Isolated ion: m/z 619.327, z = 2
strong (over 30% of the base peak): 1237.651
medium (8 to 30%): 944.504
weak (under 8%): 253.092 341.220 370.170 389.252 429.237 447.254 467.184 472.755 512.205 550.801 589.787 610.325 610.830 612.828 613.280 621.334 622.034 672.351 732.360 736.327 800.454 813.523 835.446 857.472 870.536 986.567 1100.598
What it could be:
1. HDDGPTILLTR, 90%
Modified residues: none
Intensity explained: 75%
Protein match: CoA pyrophosphatase (CCNA_00412, A0A0H3C5T9)
Position in protein: 58-68
Organism: Caulobacter vibrioides
Peptide ends: one end was not made by the enzyme
Peak annotations:
* 389.252 = y3
* 813.523 = y7
* 870.536 = y8
* 1100.598 = y10
* 550.801 = y10++
* 253.092 = b2
* 736.327 = b7
* 610.325 = parent-H2O++
* 1237.651 = parent
* 610.830 = parent-H2O++ 13C

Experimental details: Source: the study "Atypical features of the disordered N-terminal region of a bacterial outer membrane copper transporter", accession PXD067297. Sample species: Caulobacter vibrioides NA1000. Experimental condition: strain: NA1000; medium: PYE. Protease: trypsin. Measurements were performed with timsTOF Pro as the instrument.